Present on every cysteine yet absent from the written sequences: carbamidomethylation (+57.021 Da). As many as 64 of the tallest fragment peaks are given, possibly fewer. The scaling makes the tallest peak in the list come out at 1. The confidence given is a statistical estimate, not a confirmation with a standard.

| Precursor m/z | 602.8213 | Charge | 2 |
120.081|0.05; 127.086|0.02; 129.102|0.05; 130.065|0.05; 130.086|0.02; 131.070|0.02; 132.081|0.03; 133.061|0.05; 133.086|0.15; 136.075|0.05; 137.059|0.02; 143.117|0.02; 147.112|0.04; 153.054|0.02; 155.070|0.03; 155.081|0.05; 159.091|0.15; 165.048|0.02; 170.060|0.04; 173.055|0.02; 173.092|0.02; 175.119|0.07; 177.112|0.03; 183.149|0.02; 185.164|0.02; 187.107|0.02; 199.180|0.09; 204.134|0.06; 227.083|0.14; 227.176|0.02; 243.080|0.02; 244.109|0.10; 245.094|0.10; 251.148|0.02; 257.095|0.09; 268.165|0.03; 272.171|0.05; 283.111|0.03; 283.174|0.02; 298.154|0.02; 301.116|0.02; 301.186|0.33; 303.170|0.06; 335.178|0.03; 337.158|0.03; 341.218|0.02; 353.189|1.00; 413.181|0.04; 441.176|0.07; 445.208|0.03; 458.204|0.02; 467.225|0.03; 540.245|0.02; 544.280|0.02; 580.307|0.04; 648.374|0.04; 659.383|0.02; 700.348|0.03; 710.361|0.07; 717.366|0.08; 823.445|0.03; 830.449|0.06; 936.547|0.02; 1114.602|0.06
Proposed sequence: WGVDVFTVPGK
Confidence: 99%
Other candidates: none close
Calculated monoisotopic mass: 1203.6288 Da; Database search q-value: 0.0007; Protein: Bifunctional ligase/repressor BirA (birA, P06709); Residues: 46-56; Species: Escherichia coli; Measured neutral mass: 1203.628 Da; Residues whose order the peaks leave open: W1-G2, V3-D4, F6-V8
Annotated peaks: 147.11 (y1 +K); 204.13 (y2 +G); 301.19 (y3 +P); 648.37 (y6 +FTV); 244.11 (b2 +WG); 458.20 (b4 +VD); 129.10 (y1-H2O); 130.09 (y1-NH3); 187.11 (y2-NH3); 120.08 (immonium F); 159.09 (immonium W)

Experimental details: The sample is from Homo sapiens. Experimental condition: strain: Flp-In 293 T-REx; material: cells; genotype: BirA*-GR3KR SUMOylation-deficient glucocorticoid receptor (K277,293,703R), tetracycline-inducible; treatment: dexamethasone; time: 6 h; extract: Strep-Tactin biotin pull-down. Proteins were subjected to digestion with trypsin. Fragmentation by HCD; spectra measured on LTQ Orbitrap Elite.